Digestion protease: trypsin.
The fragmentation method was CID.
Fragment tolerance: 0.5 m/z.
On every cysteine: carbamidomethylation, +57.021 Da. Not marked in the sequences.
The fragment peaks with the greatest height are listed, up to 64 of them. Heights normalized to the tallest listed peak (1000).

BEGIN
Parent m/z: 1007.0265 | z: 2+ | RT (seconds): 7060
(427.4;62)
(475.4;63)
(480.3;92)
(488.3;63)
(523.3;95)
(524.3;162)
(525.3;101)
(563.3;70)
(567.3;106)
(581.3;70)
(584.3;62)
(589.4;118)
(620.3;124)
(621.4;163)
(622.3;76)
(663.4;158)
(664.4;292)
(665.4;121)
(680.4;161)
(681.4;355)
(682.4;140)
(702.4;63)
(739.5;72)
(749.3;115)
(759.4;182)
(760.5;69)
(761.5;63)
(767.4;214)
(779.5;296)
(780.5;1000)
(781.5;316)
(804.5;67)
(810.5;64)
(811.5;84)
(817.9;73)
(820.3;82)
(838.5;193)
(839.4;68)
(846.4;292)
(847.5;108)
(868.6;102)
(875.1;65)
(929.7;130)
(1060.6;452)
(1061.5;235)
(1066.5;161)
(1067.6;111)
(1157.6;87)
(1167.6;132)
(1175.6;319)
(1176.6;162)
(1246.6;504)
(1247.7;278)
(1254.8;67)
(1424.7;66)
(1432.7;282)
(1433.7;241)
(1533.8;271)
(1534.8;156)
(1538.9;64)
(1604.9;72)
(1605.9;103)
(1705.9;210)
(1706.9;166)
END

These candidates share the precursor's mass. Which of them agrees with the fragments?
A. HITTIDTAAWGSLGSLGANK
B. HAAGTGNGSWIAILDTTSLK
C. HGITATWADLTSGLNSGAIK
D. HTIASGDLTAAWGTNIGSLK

(C)

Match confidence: high
Peak annotations:
475.4,y5
480.3,b5
563.3,b6-H2O
581.3,b6
584.3,b11²⁺
589.4,y6
702.4,y7
739.5,a7
749.3,b7-H2O
759.4,y8
760.5,y8 isotope
767.4,b7
810.5,a8
820.3,b8-H2O
838.5,b8
839.4,b8 isotope
846.4,y9
847.5,y9 isotope
1060.6,y11
1061.5,y11 isotope
1066.5,b10
1067.6,b10 isotope
1157.6,y12-H2O
1167.6,b11
1175.6,y12
1176.6,y12 isotope
1246.6,y13
1247.7,y13 isotope
1254.8,b12
1424.7,b14
1432.7,y14
1433.7,y14 isotope
1533.8,y15
1534.8,y15 isotope
1538.9,b15
1604.9,y16
1705.9,y17
1706.9,y17 isotope